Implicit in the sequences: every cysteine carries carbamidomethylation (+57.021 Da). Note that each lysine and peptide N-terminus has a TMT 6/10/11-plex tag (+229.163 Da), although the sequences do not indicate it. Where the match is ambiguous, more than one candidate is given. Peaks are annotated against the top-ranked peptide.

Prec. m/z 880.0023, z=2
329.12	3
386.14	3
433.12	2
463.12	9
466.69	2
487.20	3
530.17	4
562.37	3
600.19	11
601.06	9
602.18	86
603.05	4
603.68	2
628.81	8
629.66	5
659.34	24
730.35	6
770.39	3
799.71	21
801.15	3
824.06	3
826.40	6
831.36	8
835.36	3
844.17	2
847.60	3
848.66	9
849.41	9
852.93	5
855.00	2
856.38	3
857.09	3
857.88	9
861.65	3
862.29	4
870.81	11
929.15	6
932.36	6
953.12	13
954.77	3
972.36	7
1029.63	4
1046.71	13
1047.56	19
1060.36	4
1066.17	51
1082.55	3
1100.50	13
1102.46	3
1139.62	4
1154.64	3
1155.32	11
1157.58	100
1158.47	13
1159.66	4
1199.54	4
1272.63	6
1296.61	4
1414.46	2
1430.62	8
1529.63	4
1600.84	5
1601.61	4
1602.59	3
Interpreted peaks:
463.12 y2
562.37 y3
659.34 y4
730.35 y5
831.36 y6
932.36 y7
466.69 y7^2+
1157.58 y9
1272.63 y10
1430.62 y12
329.12 b1
386.14 b2
487.20 b3
602.18 b4
1100.50 b9
1296.61 b11
1139.62 y9-18
1082.55 b9-18
870.81 precursor-18^2+
603.05 b4 isotope
1158.47 y9 isotope
Peptide: VGTDPQTTAPVSK
How sure: 0.99
Modifications: only the fixed ones
Formula: C71[13C]8H133N17[15N]2O25
Theoretical neutral mass: 1757.9929 Da
Error: -1.6 ppm
Intensity explained: 52%
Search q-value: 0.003
Neutral mass: 1757.990 Da
Order not fixed by the main ion series: P5-Q6, S12-K13

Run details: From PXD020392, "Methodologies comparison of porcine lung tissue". Sample organism: Sus scrofa domesticus. Experimental condition: material: lung tissue; tmt mix: control and hydrogen sulfide inhalation lung samples; fraction: fraction 4. The protease here was trypsin. For these measurements the instrument was Orbitrap Fusion Lumos and fragmentation was done by CID. Low-resolution MS/MS; allow 0.5 m/z on fragment masses.